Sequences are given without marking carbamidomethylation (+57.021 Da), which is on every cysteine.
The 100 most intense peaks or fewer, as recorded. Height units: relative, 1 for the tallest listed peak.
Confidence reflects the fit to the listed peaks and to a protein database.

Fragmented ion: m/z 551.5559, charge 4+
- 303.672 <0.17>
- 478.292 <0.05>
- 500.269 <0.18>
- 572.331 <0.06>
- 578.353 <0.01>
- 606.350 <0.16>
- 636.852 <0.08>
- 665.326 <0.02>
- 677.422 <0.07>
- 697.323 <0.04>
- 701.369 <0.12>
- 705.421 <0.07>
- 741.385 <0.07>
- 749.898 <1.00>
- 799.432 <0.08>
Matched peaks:
572.33  y9++
636.85  y10++ +E
701.37  y11++ +E
749.90  y12++ +P
500.27  y12+++
799.43  y13++ +V
478.29  b4
606.35  b5 +Q
705.42  b6 +V
741.39  y12-NH3++
578.35  a5
677.42  a6
Suggested sequence: LRHAQVPEEARELEKELR
Confidence in the match: 90%
Chemical formula: C94H159N31O30
Monoisotopic mass: 2202.1869 Da
Explained intensity: 89%
Protein's organism: Arabidopsis thaliana
Observed mass: 2202.194 Da
Order not fixed by the main ion series: L1-A4, A10-R18

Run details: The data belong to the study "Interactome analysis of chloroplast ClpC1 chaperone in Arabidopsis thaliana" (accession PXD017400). Organism: Arabidopsis thaliana. Recorded for this sample: material: rosette leaf, StrepTactin affinity eluate. Enzymatic digestion was performed using trypsin. Which instrument? Q Exactive.